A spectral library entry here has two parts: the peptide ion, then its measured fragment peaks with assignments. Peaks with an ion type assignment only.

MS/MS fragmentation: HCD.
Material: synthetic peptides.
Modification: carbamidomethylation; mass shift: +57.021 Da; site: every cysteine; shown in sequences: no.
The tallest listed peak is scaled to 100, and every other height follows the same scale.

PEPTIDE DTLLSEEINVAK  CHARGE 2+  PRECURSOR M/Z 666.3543
(129.1020,7%) <y1-18>
(147.1124,10%) <y1>
(187.1439,6%) <internal TL-28>
(189.0865,35%) <a2>
(199.0708,43%) <b2-18>
(199.1798,17%) <internal LL-28>
(201.1228,6%) <y2-17>
(214.1178,8%) <internal NV>
(215.1387,5%) <internal TL>
(217.0813,61%) <b2>
(218.1492,23%) <y2>
(227.1747,6%) <internal LL>
(228.1337,9%) <internal IN>
(259.0916,6%) <internal EE>
(285.1550,6%) <internal NVA>
(312.1544,100%) <b3-18>
(317.2179,15%) <y3>
(327.2021,7%) <internal INV>
(330.1649,26%) <b3>
(339.1651,7%) <internal EIN-18>
(346.1232,32%) <internal SEE>
(357.1753,9%) <internal EIN>
(372.1771,5%) <internal EEI>
(414.2359,7%) <y4-17>
(431.2624,29%) <y4>
(459.2070,20%) <internal LSEE>
(544.3487,15%) <y5>
(673.3920,11%) <y6>
(802.4295,13%) <y7>
(889.4597,60%) <y8>
(1002.5446,24%) <y9>
P(correct): 0.99

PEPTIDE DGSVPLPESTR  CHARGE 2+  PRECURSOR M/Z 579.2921
(145.0605,2%) <a2>
(173.0552,7%) <b2>
(175.1185,4%) <y1>
(183.1487,13%) <internal PL-28>
(211.1435,6%) <internal PL>
(227.1019,3%) <internal PE>
(232.0920,8%) <a3>
(242.0764,36%) <b3-18>
(260.0869,25%) <b3>
(295.1495,7%) <y5^2>
(314.1325,2%) <internal PES>
(341.1445,5%) <b4-18>
(346.1707,2%) <y3-17>
(363.1977,7%) <y3>
(400.2197,1%) <y7^2>
(492.2399,2%) <y4>
(572.2658,8%) <y5-17>
(589.2922,38%) <y5>
(702.3765,5%) <y6>
(781.4211,3%) <y7-18>
(782.4044,4%) <y7-17>
(799.4284,100%) <y7>
(898.4984,2%) <y8>
P(correct): 0.99

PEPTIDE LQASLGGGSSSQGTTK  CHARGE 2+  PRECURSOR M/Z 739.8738
(147.1121,8%) <y1>
(242.1494,56%) <b2>
(313.1872,25%) <b3>
(400.2186,12%) <b4>
(406.2298,8%) <y4>
(485.3090,8%) <a5>
(495.2945,16%) <b5-18>
(513.3070,22%) <b5>
(619.3093,20%) <y14^2>
(674.3270,7%) <y15-18^2>
(683.3369,9%) <y15^2>
(708.3521,11%) <y7>
(730.8715,37%) <parent-18^2>
(795.3861,10%) <y8>
(852.4122,15%) <y9>
(909.4326,31%) <y10>
(966.4459,100%) <y11>
(1079.5308,25%) <y12>
(1166.5540,41%) <y13>
(1237.6012,68%) <y14>
P(correct): 0.99